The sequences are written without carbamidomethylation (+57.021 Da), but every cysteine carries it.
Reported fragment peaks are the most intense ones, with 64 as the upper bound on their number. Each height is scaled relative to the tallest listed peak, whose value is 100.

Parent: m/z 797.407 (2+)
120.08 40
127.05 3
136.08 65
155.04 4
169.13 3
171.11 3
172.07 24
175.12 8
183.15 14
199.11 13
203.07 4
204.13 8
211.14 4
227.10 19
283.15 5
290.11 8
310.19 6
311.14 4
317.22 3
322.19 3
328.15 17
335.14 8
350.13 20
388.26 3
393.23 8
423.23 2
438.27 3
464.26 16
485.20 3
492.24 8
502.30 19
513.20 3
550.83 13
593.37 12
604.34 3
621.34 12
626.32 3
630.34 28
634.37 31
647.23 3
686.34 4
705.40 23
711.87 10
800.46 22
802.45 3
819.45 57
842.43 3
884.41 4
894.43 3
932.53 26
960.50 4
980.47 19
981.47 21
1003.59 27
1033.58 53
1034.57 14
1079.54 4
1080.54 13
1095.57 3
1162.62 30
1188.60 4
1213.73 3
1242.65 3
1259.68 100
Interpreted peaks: 175.12 [y1 +R]; 322.19 [y2 +F]; 393.23 [y3 +A]; 464.26 [y4 +A]; 634.37 [y6 +GI]; 705.40 [y7 +A]; 819.45 [y8 +N]; 932.53 [y9 +L]; 1033.58 [y10 +T]; 1162.62 [y11 +E]; 1259.68 [y12 +P]; 630.34 [y12(2+)]; 711.87 [y13(2+) +Y]; 172.07 [b2 +GN]; 335.14 [b3 +Y]; 1242.65 [y12-NH3]; 621.34 [y12-H2O(2+)]; 155.04 [b2-NH3]; 171.11 [internal GI]; 199.11 [internal PE-CO]; 227.10 [internal PE]; 328.15 [internal PET]; 626.32 [internal PETLNA]; 120.08 [imm. F]; 136.08 [imm. Y]
Peptide: GNYPETLNAGIAAFR, confident
Matched intensity: 66%
Bonds covered: 12 of 14
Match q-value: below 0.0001
Protein match: sn-glycerol-3-phosphate-binding periplasmic protein UgpB (ugpB, Q578E6)
Position in protein: 65-79
Protein's organism: Brucella abortus
Precursor neutral mass: 1592.799 Da
Further peaks fit a co-eluting peptide: SDFYVSFDNEAIGK (2+, m/z 796.37): 203.07 [b2]; 204.13 [y2]; 317.22 [y3]; 350.13 [b3]; 388.26 [y4]; 980.47 [y9]; 1079.54 [y10]

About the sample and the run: The sample was sourced from Brucella abortus. Digestion protease: trypsin. What were the spectra measured on? Q Exactive.